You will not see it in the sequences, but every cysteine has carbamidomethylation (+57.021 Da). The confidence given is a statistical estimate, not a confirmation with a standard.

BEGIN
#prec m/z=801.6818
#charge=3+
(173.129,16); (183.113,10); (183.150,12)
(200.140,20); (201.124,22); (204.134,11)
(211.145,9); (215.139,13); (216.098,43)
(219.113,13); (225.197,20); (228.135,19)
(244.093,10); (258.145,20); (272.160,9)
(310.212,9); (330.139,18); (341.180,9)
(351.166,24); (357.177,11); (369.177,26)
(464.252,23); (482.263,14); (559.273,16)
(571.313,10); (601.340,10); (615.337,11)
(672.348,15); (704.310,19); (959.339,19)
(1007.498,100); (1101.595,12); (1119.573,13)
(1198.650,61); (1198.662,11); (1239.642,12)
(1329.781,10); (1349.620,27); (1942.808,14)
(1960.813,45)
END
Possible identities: {"TNNIAYEDVVGGEDWSPIEEK with a calcium ion in place of two protons (+37.947 Da); the site is not settled": 0.40}
Fragment assignments:
216.098 → b2
244.093 → int(GGE)
258.145 → y2-H2O
330.139 → b3
615.337 → y5
959.339 → b8
1942.808 → y17-H2O
1960.813 → y17

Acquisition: organism=Mus musculus. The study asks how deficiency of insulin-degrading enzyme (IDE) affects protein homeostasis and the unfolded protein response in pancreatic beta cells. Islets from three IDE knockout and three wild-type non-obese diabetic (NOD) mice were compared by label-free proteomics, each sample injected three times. Sample conditions: strain: NOD; material: pancreatic islets. Proteins were cut into peptides with trypsin. Acquisition was done on timsTOF. Where isotope peaks gave a fragment's charge, it was converted to its singly charged m/z.